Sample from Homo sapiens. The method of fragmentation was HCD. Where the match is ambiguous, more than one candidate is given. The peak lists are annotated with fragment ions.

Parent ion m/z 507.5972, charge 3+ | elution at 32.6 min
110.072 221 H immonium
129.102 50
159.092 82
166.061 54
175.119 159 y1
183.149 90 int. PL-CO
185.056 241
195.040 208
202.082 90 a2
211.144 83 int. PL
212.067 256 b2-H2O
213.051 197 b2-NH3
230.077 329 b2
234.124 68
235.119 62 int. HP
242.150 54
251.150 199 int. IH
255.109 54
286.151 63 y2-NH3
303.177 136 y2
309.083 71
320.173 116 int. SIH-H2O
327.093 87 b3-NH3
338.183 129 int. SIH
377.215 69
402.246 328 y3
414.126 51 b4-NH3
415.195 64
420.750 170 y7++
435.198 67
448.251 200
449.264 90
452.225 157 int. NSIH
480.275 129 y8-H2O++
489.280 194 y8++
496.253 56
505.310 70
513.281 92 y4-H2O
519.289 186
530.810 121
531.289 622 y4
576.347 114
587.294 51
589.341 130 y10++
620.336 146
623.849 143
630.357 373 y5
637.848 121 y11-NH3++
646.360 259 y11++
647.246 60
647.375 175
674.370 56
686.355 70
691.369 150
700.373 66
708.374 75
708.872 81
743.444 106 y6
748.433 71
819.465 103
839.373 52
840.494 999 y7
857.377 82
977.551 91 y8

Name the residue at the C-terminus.
Arginine [R].

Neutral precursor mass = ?
1519.770 Da; that is (m/z − 1.00728) times 3.

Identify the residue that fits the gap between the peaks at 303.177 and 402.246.
They sit 99.069 apart, and that matches valine (V) (residue mass 99.068).

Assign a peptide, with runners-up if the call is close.
DNNSIHPLVEVQR
Match confidence: firm
Probably mixed in: KNGTWLQATAATTR/3 at m/z 506.94, with 377.215 [y3], 448.251 [y4], 519.289 [y5], 587.294 [b5], 620.336 [y6], 691.369 [y7]